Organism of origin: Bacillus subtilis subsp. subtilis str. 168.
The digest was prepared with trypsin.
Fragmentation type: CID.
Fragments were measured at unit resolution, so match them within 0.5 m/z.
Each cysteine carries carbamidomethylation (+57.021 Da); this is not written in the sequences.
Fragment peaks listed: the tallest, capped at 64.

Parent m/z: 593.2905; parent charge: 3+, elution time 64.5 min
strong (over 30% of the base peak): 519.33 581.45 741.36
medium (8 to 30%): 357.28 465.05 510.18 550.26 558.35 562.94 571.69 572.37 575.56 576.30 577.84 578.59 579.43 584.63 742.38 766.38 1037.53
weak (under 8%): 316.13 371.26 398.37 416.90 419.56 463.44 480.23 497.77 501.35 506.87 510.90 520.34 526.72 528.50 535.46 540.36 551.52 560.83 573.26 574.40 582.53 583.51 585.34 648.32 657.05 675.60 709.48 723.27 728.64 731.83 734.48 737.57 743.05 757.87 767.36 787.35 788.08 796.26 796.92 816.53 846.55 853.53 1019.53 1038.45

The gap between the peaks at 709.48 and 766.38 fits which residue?
Peak-to-peak difference 56.90; matches glycine (G), residue mass 57.02.

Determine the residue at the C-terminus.
Lysine, symbol K.

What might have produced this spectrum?
DAELRGVPSSGMICSAK
Est. probability: 99%

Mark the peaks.
316.13	b3
465.05	y4
506.87	b10²⁺
519.33	y10²⁺
535.46	b11²⁺
585.34	b5
709.48	y6
731.83	y14²⁺
741.36	b7
742.38	b7 13C
766.38	y7
767.36	y7 13C
816.53	b16²⁺
853.53	y8
1037.53	y10
1038.45	y10 13C

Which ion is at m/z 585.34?
m/z 585.34 is assigned as b5, that is, the first 5 residues (DAELR), charge 1+.

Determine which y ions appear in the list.
y4, y6, y7, y8, y10 and y14.

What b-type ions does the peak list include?
b3, b5, b7, b10, b11 and b16.